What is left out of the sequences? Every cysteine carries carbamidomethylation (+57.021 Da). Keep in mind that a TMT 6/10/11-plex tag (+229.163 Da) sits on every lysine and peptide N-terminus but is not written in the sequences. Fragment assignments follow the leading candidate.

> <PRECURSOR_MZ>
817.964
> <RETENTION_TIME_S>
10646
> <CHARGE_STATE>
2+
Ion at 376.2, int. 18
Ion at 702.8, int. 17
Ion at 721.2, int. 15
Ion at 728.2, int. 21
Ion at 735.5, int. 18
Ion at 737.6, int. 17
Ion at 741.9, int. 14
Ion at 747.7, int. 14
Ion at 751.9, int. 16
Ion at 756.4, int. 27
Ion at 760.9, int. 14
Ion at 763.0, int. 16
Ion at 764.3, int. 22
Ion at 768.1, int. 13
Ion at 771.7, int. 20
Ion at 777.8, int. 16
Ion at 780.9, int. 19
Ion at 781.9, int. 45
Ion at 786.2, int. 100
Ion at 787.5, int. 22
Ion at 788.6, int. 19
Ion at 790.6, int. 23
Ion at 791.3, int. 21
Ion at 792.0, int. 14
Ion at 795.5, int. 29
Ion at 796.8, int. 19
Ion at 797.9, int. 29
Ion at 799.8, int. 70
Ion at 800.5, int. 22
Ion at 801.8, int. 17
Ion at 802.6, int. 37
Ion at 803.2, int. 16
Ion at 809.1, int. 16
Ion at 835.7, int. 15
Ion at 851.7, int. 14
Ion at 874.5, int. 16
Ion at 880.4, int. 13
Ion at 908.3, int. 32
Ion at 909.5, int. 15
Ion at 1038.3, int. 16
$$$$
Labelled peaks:
  376.2 y(1)
  737.6 y(4)
  735.5 b(4)
  880.4 b(5)-H2O
  809.1 p-H2O²⁺
What it could be:
  ETFQYTLFK (probable)
Elemental formula: C73[13C]8H121N13[15N]2O20
Protein match: Protein arginine N-methyltransferase 9 (Prmt9, Q3U3W5)
Observed mass: 1633.913 Da

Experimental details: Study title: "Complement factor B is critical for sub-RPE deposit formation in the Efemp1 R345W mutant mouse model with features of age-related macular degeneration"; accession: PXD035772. The biological material was derived from Mus musculus. Protease: trypsin. Spectra were recorded on Orbitrap Fusion Lumos using CID fragmentation. Fragment masses are of low resolution, good to about 0.5 m/z.